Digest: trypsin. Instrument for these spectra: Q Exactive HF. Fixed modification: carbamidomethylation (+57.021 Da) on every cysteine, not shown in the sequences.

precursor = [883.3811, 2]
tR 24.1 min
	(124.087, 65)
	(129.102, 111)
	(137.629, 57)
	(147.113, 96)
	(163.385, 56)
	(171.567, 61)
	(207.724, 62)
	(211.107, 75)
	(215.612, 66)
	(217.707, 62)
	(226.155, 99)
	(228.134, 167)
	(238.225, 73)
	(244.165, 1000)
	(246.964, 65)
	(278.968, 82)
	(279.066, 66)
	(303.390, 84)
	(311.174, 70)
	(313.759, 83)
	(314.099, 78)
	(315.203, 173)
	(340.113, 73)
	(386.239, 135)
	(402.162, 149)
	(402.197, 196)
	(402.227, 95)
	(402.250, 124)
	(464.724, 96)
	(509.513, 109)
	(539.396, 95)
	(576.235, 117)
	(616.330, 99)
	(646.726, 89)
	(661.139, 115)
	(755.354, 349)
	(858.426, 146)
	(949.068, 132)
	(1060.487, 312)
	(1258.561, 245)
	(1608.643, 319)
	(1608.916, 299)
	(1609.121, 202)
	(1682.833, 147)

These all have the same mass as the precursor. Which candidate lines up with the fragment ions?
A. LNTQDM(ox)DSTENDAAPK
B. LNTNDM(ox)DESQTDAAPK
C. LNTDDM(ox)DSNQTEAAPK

Option C.

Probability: 99%
Identified fragments: y1-H2O (129.102); y1 (147.113); b2-NH3 (211.107); y2-H2O (226.155); b2 (228.134); y2 (244.165); b3-H2O (311.174); y3 (315.203); y4 (386.239); y9-NH3++ (464.724); y6 (616.330); y8 (858.426); y10 (1060.487); y12-CH4SO (1258.561)